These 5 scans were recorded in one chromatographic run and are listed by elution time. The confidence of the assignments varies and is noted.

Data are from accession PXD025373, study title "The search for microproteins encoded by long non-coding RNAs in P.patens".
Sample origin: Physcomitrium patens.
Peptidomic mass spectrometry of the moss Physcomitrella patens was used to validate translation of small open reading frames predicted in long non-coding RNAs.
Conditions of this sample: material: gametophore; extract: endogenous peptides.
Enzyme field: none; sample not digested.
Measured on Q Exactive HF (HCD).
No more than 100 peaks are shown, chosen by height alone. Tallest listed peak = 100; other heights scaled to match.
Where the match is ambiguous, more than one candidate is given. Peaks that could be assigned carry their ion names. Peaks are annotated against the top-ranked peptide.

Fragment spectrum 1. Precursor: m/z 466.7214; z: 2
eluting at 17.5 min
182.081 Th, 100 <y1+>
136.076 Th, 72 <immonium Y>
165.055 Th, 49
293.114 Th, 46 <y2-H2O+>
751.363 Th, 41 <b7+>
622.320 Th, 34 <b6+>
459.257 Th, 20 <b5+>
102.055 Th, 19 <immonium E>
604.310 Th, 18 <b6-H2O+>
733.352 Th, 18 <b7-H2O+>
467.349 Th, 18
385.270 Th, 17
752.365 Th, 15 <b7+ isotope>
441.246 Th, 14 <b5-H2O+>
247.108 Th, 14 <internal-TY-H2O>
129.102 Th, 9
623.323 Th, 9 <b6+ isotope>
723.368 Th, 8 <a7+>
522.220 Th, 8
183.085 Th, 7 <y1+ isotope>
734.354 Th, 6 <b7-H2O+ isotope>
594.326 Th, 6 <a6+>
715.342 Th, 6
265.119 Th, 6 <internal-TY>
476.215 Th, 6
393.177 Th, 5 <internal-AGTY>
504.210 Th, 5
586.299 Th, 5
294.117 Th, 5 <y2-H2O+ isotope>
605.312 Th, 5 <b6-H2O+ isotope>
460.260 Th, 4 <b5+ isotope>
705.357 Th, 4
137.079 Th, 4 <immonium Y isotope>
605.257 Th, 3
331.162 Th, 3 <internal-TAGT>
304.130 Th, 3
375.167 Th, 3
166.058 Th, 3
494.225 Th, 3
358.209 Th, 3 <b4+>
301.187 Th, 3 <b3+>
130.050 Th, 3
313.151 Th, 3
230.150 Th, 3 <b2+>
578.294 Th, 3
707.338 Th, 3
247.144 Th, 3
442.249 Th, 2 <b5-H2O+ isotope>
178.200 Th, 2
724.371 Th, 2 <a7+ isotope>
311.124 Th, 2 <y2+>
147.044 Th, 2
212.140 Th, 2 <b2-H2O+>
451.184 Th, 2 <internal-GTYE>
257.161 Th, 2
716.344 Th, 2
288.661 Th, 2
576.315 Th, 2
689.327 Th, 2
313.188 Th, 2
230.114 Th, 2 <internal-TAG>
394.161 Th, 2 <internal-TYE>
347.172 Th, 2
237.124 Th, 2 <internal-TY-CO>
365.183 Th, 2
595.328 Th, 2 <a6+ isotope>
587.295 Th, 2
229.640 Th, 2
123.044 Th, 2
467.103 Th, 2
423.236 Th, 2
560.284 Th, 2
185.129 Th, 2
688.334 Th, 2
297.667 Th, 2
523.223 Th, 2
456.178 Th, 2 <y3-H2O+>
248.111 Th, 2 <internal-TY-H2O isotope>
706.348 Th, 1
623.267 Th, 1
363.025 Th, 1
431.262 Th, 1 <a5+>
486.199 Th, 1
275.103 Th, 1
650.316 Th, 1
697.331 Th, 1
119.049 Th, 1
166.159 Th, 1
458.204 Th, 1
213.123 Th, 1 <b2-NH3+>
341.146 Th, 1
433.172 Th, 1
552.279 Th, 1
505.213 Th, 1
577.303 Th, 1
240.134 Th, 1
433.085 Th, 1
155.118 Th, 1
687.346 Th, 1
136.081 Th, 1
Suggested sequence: KTAGTYEY [probable, 95%]
PTMs: none
Formula: C42H61N9O15
Share of listed intensity explained: 70%
Species: Physcomitrium patens
Measured neutral mass: 931.428 Da

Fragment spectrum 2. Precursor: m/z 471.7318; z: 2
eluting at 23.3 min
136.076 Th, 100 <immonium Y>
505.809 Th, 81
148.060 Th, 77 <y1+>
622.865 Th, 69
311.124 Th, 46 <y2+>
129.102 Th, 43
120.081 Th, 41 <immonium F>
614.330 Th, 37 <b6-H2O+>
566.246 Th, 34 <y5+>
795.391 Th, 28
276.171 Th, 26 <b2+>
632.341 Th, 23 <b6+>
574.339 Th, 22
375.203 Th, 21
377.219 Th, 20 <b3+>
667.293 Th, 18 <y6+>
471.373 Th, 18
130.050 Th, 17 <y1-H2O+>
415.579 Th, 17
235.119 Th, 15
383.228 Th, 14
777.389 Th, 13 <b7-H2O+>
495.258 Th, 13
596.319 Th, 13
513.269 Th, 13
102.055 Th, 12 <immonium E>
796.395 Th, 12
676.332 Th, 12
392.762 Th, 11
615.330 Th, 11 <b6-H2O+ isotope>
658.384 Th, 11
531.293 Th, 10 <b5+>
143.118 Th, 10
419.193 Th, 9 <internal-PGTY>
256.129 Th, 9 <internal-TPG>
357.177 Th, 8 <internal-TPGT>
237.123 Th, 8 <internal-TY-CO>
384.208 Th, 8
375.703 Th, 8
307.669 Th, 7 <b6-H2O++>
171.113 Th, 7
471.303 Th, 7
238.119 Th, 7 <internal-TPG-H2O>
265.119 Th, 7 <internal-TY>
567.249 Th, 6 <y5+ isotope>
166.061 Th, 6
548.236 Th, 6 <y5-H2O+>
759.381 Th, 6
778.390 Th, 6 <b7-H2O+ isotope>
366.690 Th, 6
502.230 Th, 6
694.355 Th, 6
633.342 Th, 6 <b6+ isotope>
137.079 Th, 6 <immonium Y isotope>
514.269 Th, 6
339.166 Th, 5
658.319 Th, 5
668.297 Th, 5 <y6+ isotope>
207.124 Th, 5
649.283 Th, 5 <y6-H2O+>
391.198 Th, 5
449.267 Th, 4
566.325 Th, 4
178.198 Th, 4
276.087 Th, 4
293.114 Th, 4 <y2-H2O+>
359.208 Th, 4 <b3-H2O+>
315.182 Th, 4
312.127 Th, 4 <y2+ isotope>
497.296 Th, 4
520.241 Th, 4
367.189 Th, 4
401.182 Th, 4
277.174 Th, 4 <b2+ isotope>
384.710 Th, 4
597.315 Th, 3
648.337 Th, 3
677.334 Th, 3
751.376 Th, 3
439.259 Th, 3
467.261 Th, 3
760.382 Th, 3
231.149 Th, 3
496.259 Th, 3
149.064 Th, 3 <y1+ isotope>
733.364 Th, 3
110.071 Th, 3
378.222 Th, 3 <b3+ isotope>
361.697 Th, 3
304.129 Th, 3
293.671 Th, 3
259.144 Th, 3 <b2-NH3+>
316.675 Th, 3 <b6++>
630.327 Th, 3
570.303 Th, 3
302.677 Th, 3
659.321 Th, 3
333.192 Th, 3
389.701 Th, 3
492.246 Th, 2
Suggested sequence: FKTPGTYE [probable, 85%]; or anything else [outside chance, 15%]
PTMs: none
Formula: C44H63N9O14
Share of listed intensity explained: 50%
Species: Physcomitrium patens
Measured neutral mass: 941.449 Da

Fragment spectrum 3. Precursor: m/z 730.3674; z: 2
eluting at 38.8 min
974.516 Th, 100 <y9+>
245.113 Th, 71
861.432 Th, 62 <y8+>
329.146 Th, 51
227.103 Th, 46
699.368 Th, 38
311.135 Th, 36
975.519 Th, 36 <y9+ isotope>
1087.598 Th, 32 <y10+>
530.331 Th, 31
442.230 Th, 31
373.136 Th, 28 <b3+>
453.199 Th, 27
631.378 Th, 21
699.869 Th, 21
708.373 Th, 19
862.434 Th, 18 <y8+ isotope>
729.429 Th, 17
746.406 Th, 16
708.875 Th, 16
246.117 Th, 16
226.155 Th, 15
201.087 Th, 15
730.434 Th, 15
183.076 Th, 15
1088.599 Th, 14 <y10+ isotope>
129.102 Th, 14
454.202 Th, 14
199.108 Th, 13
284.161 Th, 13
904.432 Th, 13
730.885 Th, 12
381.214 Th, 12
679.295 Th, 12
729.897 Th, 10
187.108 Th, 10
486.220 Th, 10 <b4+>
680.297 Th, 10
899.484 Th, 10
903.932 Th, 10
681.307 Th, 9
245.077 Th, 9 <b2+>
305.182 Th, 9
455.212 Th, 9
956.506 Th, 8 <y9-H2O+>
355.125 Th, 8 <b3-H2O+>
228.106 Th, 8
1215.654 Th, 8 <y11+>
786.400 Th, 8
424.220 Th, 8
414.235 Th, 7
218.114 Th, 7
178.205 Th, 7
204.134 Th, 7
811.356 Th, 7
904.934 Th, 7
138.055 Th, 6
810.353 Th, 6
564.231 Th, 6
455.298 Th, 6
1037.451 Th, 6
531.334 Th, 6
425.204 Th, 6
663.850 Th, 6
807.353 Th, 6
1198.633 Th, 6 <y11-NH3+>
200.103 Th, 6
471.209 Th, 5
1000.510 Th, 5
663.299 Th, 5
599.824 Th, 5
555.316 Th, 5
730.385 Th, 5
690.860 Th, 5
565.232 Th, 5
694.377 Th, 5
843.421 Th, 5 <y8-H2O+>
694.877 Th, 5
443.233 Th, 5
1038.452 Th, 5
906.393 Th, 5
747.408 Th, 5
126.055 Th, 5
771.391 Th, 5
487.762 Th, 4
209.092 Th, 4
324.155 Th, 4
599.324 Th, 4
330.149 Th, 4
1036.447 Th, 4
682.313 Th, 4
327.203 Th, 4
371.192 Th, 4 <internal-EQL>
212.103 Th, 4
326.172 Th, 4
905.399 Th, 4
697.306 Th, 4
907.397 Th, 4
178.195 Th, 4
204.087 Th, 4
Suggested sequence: DEQLLANSSQLLE [favoured, 80%]; or anything else [outside chance, 20%]
Measured neutral mass: 1458.720 Da

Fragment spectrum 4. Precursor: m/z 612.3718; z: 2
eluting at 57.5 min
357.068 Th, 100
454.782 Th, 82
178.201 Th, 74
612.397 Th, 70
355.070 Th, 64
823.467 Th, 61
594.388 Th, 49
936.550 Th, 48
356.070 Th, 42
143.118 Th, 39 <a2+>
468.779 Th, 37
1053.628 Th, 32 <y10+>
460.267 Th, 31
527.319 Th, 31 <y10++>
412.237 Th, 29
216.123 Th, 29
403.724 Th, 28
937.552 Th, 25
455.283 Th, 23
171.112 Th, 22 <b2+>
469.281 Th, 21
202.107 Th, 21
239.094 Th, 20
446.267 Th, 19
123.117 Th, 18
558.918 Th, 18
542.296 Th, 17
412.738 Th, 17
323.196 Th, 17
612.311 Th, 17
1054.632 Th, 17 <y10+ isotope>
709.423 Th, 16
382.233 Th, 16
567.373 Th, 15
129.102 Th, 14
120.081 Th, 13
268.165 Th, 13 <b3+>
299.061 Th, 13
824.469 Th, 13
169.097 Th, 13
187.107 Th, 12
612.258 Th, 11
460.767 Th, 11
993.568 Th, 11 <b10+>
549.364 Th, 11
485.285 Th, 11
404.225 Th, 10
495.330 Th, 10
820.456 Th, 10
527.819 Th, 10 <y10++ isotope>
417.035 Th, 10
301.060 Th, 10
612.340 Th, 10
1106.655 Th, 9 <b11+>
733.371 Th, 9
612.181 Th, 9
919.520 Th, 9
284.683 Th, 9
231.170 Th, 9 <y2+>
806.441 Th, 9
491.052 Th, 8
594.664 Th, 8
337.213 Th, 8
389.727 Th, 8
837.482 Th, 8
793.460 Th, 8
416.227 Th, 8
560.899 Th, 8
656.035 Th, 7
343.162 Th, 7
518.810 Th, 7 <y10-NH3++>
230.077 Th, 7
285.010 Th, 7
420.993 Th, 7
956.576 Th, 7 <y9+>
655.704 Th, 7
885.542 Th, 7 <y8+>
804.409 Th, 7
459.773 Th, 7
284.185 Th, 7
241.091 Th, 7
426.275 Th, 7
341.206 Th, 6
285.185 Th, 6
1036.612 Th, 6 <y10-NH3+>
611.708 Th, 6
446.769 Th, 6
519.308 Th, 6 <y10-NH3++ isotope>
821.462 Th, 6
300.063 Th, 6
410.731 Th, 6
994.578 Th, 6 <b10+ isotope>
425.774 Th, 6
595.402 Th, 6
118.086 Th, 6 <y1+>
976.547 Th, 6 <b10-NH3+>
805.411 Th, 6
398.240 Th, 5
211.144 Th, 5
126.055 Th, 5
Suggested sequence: AVPAVKVVDNLV [probable, 90%]
PTMs: none
Formula: C56H98N14O16
Share of listed intensity explained: 14%
Species: Physcomitrium patens
Measured neutral mass: 1222.729 Da

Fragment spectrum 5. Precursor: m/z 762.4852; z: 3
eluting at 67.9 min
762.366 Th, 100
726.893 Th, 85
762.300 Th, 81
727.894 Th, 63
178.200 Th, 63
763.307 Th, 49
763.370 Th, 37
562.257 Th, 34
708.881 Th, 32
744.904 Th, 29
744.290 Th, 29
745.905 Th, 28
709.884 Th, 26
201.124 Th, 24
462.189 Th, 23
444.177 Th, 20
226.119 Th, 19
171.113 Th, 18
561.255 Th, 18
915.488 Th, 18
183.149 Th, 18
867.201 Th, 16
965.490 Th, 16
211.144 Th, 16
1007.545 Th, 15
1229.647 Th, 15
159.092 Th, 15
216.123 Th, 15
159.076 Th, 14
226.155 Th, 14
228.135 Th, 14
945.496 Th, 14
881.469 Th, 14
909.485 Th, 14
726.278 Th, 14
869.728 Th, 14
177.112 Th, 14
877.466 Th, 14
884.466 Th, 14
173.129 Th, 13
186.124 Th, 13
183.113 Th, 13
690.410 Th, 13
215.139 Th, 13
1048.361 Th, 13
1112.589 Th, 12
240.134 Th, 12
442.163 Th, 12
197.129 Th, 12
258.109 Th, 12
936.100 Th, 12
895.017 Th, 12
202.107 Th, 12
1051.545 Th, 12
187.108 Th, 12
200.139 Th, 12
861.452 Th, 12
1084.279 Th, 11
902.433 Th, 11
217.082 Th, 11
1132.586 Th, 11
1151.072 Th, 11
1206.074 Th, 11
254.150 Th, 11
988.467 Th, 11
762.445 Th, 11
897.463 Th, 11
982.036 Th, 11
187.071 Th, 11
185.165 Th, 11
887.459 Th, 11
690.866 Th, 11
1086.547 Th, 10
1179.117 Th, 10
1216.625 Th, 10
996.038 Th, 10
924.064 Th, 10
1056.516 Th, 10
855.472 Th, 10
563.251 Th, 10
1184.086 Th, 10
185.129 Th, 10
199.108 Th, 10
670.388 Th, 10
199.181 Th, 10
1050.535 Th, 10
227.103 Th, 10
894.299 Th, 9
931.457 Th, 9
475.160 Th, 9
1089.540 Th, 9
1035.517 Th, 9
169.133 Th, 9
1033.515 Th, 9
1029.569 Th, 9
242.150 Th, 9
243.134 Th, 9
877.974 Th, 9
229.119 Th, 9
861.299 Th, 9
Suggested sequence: unassigned
Measured neutral mass: 2284.434 Da